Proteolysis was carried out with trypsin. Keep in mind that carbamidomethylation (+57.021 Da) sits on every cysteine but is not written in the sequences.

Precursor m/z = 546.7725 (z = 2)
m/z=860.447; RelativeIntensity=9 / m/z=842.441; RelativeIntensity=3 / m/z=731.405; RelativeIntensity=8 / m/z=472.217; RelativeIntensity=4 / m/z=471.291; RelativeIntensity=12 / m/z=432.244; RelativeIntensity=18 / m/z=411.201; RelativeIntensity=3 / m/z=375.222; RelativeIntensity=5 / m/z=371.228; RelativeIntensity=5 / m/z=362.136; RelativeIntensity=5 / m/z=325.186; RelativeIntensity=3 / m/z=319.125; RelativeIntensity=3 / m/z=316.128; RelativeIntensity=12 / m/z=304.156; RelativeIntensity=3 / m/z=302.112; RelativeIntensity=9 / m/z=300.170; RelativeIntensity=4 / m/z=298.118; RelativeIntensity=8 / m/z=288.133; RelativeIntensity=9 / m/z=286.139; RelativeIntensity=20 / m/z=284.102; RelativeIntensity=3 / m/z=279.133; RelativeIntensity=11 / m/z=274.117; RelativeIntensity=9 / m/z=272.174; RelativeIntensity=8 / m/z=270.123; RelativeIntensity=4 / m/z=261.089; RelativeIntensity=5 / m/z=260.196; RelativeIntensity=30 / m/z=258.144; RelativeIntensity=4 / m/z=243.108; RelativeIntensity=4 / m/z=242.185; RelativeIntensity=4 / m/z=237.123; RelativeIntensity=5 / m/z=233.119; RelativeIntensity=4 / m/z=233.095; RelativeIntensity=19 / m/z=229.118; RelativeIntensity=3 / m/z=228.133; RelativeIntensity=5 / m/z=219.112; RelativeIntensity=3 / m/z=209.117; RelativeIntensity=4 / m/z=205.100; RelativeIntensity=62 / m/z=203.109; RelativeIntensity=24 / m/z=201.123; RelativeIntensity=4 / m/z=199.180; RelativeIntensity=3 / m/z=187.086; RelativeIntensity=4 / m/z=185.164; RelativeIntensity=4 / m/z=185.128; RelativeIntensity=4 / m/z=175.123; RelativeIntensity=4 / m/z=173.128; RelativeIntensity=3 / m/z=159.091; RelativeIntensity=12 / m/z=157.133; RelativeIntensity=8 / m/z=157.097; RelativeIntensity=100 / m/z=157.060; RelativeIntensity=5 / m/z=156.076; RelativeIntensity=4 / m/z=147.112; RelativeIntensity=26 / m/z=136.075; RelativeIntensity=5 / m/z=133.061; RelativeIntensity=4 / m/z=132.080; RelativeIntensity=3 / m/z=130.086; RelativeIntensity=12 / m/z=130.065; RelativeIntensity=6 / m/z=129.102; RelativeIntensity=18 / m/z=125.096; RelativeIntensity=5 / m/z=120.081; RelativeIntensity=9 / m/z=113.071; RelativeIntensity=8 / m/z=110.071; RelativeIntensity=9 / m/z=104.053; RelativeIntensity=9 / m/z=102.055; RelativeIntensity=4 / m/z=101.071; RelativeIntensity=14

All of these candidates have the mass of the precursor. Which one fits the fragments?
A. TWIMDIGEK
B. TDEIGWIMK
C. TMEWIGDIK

Choice C (TMEWIGDIK).

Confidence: near certain, 99%
Peak annotations:
147.11 → y1
260.20 → y2
375.22 → y3
432.24 → y4
731.41 → y6
860.45 → y7
233.10 → b2
362.14 → b3
129.10 → y1-H2O
130.09 → y1-NH3
242.19 → y2-H2O
842.44 → y7-H2O
205.10 → a2
286.14 → int IGD
472.22 → int WIGD
102.06 → immonium E
104.05 → immonium M
159.09 → immonium W